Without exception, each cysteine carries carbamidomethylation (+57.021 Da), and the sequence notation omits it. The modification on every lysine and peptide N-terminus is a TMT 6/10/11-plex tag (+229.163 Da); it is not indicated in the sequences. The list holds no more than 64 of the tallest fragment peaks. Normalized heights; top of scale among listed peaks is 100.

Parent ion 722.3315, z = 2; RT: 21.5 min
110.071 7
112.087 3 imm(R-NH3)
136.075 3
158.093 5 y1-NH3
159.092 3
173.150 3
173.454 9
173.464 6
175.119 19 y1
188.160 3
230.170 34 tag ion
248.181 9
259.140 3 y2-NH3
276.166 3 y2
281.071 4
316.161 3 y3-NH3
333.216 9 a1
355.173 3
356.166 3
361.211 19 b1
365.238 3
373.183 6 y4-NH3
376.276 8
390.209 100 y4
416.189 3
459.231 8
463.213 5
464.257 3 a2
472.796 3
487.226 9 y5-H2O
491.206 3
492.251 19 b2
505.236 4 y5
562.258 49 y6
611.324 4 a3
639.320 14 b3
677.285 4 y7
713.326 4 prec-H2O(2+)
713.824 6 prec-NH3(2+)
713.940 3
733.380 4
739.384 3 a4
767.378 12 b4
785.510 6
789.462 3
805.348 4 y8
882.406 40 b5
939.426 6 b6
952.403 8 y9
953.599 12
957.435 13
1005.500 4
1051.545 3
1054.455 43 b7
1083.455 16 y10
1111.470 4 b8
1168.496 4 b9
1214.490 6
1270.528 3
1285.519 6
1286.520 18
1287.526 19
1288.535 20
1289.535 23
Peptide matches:
#1 MMFQDGN(deam)GGTR [0.99]
Chemical formula: C56[13C]4H95N16[15N]O20S2
Bond coverage: 10 of 10
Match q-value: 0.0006
Protein's organism: Homo sapiens

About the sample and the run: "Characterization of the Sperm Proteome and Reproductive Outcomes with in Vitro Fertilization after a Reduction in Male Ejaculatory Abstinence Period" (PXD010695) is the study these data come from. Source organism: Homo sapiens. Cleaved with trypsin. Fragmentation was carried out by HCD, with Orbitrap Fusion as the instrument.